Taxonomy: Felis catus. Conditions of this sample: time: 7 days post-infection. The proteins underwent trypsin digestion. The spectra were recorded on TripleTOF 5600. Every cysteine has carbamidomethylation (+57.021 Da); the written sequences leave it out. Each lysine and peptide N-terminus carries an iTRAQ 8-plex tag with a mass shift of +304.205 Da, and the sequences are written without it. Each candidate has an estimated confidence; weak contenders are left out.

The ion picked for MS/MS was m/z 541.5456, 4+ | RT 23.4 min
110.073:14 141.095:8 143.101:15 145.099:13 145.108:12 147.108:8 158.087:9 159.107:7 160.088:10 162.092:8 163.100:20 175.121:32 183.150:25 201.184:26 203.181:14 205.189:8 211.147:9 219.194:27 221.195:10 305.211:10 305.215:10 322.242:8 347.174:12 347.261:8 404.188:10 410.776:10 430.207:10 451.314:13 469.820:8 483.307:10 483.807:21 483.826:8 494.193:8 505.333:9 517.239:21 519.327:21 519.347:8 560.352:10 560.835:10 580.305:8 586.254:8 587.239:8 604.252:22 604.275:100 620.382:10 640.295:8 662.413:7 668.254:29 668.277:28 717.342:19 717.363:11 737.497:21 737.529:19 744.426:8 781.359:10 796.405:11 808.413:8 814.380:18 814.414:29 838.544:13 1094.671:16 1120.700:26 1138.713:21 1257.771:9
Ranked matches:
1) KTQATFPISSM(ox)GDR	99%
Modified residues: oxidation on M11 | Theoretical neutral mass: 2162.1615 Da | Precursor mass error: -3.8 ppm | Backbone bonds with an ion: 10 of 13 | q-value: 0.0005 | Protein's organism: Felis catus | Precursor neutral mass: 2162.153 Da
Peak labels:
y1	175.12
intact tag	305.22
y3	347.17
b2-H2O++	410.78
y4-CH4SO	430.21
b3++	483.81
y4	494.19
y5-CH4SO	517.24
b4++	519.33
y6-CH4SO	604.28
y6	668.28
y7-CH4SO	717.36
b1	737.53
y7	781.36
y8-CH4SO	814.41
b2	838.54
b5-H2O	1120.70
b5	1138.71